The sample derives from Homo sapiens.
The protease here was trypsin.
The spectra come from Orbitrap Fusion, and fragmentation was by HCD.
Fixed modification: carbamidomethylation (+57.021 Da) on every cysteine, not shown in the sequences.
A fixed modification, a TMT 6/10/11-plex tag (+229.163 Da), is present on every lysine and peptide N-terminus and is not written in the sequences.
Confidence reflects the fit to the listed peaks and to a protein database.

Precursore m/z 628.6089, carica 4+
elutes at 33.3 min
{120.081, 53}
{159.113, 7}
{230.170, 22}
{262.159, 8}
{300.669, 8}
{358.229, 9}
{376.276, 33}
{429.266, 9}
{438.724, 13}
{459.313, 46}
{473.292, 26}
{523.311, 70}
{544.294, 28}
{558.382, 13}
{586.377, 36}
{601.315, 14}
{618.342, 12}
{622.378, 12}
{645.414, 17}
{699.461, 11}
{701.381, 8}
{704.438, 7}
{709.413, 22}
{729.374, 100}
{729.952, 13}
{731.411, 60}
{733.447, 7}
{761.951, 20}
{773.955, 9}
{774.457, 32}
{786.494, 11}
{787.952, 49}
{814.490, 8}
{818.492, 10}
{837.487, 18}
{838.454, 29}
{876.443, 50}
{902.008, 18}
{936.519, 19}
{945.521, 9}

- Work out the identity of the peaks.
  376.28 y1+ +K
523.31 y2+ +M[Oxidation]
262.16 y2++
622.38 y3+ +V
709.41 y4+ +S
838.45 y5+ +E
704.44 y8++ +KLV
761.95 y9++ +D
818.49 y10++ +I
358.23 b1+ +Q
429.27 b2+ +A
544.29 b3+ +N[Deamidated]
601.32 b4+ +G
729.37 b5+ +Q
876.44 b6+ +F
731.41 b9++ +IDK
787.95 b10++ +L
837.49 b11++ +V
902.01 b12++ +E
945.52 b13++ +S
459.31 y2-CH4SO+
558.38 y3-CH4SO+
645.41 y4-CH4SO+
774.46 y5-CH4SO+
729.95 y9-CH4SO++
786.49 y10-CH4SO++
936.52 b13-H2O++
701.38 a5+
473.29 DK internal
586.38 IDK internal
699.46 IDKL internal
733.45 FIDK internal
120.08 Imm-F
230.17 whole tag

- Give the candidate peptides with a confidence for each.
  1. QAN[Deamidated]GQFIDKLVESVM[Oxidation]K (prob. 0.99)

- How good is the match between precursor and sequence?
  From the calculated m/z, 628.6079, an error of +1.7 ppm follows.

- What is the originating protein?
  A-kinase anchor protein 4 (AKAP4, Q5JQC9), residues 691 to 706.